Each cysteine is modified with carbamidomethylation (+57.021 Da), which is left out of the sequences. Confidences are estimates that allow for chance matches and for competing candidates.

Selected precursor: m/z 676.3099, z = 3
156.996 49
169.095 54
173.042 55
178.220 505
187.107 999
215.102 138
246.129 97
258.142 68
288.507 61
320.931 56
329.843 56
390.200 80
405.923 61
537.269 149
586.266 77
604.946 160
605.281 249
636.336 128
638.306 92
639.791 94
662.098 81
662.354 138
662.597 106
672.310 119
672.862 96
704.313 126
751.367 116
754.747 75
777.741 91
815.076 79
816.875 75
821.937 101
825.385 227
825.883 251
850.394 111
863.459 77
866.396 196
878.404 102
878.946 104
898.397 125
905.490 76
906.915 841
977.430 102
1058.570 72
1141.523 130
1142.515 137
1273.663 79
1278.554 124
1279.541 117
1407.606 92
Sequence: DVYK[GG]EHFQDDVFNEK (confidence 99%)
Modifications: a diglycine remnant of ubiquitin on K4; Theoretical neutral mass: 2025.9068 Da; Source protein: Nicotinamide phosphoribosyltransferase (NAMPT, P43490); Position in protein: 85-99; Observed mass: 2025.908 Da; Residues whose order the peaks leave open: D1-V2, F7-Q8, N13-K15
Marked peaks: 187.107 [a2], 906.915 [y13^2], 825.883 [y12^2+i], 605.281 [y13^3+i], 825.385 [y12^2], 866.396 [y7], 604.946 [y13^3], 537.269 [y4], 215.102 [b2], 1141.523 [y9], 636.336 [y5], 704.313 [y11^2], 898.397 [y13-NH3^2], 1278.554 [y10], 672.310 [YK[GG]EH internal], 751.367 [y6], 977.430 [y8-NH3], 639.791 [y10^2], 1407.606 [y11], 390.200 [y3], 816.875 [y12-NH3^2], 258.142 [y2-H2O]

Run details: organism=Homo sapiens. Digestion protease: trypsin. Recorded with HCD fragmentation (instrument: Orbitrap Fusion Lumos).